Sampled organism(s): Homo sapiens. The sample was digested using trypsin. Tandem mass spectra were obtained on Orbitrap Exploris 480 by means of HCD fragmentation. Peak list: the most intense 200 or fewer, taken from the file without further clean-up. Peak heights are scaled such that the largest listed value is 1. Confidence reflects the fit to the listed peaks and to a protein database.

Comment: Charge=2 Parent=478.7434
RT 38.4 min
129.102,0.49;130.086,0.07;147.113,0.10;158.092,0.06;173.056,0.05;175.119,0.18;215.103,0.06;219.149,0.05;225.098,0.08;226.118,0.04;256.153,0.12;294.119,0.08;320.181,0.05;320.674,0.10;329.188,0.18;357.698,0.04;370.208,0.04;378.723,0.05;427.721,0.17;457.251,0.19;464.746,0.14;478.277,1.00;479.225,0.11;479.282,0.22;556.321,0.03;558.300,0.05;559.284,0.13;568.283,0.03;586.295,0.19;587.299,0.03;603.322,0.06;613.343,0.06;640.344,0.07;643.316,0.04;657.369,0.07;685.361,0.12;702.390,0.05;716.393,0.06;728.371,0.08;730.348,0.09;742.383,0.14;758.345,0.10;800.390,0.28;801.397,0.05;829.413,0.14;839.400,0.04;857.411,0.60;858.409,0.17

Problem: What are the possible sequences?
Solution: VSPSEQGPR (confidence 95%)

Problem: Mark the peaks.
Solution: 175.12 y1 +R, 457.25 y4 +QGP, 586.30 y5 +E, 857.41 y8 +SPS, 158.09 y1-NH3, 568.28 y5-H2O, 839.40 y8-H2O, 587.30 y5 iso1, 858.41 y8 iso1

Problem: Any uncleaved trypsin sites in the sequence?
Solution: Zero missed sites.

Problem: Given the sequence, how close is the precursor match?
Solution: m/z calculated: 478.7434. Resulting error: -0.1 ppm.

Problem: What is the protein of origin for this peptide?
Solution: Pleckstrin homology domain-containing family G member 4B (PLEKHG4B, Q96PX9), residues 291 to 299.